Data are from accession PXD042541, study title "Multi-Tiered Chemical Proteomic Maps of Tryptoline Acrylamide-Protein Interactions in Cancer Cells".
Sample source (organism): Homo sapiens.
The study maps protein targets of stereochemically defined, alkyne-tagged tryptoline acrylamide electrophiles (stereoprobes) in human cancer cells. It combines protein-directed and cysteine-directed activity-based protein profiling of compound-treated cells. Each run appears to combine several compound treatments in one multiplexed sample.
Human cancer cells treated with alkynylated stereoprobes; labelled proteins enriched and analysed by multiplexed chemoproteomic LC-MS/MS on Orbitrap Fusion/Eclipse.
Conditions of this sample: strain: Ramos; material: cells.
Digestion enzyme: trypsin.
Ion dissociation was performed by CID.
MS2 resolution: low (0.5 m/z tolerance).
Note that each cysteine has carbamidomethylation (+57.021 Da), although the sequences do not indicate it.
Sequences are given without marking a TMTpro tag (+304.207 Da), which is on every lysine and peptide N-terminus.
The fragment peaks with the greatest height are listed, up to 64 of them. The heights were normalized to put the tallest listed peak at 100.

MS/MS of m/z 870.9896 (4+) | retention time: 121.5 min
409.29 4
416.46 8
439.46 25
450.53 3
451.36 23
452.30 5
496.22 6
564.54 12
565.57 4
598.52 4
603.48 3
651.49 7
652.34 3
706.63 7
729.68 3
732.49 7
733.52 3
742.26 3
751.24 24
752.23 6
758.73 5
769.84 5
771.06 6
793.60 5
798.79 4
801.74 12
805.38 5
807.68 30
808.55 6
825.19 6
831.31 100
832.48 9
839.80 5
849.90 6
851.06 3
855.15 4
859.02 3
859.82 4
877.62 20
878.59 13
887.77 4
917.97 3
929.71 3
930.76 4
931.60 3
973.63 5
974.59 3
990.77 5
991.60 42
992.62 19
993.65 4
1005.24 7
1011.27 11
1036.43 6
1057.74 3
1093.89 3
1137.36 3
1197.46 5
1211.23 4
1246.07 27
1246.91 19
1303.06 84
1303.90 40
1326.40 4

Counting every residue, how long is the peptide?
The peptide has 24 residues.

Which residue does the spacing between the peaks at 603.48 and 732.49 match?
The separation is 129.01, consistent with glutamate (E) at residue mass 129.04.

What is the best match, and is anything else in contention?
AVQEVCPPPAGDKLDSFAIPESLK - high

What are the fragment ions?
y18+++ = 831.31, b19++ = 1303.06, b6 = 991.60, y18++ or b18++ = 1246.07, y5++ = 439.46, y1 = 451.36, y5 = 877.62, b6 isotope = 992.62, y5 isotope = 878.59, y2 = 564.54, b5++ = 416.46, b4 = 732.49, y3 = 651.49, y6 = 990.77, y17++ = 1197.46, y1 isotope = 452.30, y2 isotope = 565.57, y3 isotope = 652.34, b3 = 603.48, b4 isotope = 733.52, b16++ = 1137.36

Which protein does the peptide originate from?
ATP-dependent DNA helicase DDX31 (DDX31, Q9H8H2), residues 459 to 482.